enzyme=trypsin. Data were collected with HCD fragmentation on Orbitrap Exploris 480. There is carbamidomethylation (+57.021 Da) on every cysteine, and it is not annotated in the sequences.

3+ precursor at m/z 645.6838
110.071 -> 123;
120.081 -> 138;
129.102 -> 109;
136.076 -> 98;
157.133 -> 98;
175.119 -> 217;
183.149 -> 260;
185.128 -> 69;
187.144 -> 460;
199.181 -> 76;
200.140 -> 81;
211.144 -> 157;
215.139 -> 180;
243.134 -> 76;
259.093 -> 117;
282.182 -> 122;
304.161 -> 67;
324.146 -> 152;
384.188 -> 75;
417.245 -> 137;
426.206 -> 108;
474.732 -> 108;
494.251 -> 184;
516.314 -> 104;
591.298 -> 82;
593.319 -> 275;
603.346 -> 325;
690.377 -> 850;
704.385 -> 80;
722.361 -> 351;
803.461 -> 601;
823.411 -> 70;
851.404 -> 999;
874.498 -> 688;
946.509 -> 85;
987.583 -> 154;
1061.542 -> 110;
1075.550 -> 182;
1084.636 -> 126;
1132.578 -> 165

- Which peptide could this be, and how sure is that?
  HWGLVEEPLALSSVLER, confident, 99%

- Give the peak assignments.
  y1 = 175.119; y2 = 304.161; y3 = 417.245; y4 = 516.314; y5 = 603.346; y6 = 690.377; y7 = 803.461; y8 = 874.498; y9 = 987.583; y10 = 1084.636; b2 = 324.146; b4 = 494.251; b5 = 593.319; b6 = 722.361; b7 = 851.404; b7(2+) = 426.206; b8(2+) = 474.732; b9 = 1061.542; b10 = 1132.578; a7 = 823.411; int. LA-CO = 157.133; int. PL-CO = 183.149; int. LA = 185.128; int. PL = 211.144; int. LE-CO = 215.139; int. LE = 243.134; int. EE = 259.093; int. PLA = 282.182; imm. H = 110.071

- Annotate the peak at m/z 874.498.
  That peak, m/z 874.498, is y8: the last 8 residues (ALSSVLER), charge 1+.